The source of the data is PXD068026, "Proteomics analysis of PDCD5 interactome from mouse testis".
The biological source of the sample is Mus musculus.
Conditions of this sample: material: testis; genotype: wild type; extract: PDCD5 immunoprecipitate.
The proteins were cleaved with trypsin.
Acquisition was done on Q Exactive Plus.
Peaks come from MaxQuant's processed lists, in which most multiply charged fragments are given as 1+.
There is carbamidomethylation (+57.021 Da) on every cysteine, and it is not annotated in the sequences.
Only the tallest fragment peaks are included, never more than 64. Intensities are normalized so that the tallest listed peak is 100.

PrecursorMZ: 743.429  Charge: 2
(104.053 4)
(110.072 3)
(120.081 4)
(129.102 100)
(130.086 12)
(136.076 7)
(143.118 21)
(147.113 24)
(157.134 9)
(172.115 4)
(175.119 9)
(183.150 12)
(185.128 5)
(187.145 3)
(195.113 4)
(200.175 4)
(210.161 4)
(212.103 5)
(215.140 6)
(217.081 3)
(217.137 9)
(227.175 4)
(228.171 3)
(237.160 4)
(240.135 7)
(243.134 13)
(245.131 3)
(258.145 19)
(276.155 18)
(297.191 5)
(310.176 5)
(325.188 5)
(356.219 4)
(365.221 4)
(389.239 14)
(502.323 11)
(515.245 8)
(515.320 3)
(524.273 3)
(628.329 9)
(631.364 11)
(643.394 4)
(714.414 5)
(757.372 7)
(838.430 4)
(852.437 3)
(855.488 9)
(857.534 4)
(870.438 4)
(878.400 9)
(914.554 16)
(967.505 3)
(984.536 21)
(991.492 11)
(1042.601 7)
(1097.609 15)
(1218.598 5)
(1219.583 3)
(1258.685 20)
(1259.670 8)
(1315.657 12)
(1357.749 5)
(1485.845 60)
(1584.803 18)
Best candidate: KVSEQGLIEILEK (confident)
Mods: none | Intensity explained: 59% | Bond coverage: 10 of 12 | Organism: Mus musculus | Order taken from the database: S3-E4
Peak assignments:
y1: 147.113
y2: 276.155
y3: 389.239
y4: 502.323
y5: 631.364
y7: 857.534
y8: 914.554
y9: 1042.601
y11: 1258.685
y12: 1357.749
b2: 228.171
b8: 855.488
b9: 984.536
b10: 1097.609
y1-H2O: 129.102
y1-NH3: 130.086
y2-H2O: 258.145
b2-H2O: 210.161
b3-H2O: 297.191
b9-NH3: 967.505
a2: 200.175
p: 1485.845
internal LIE: 356.219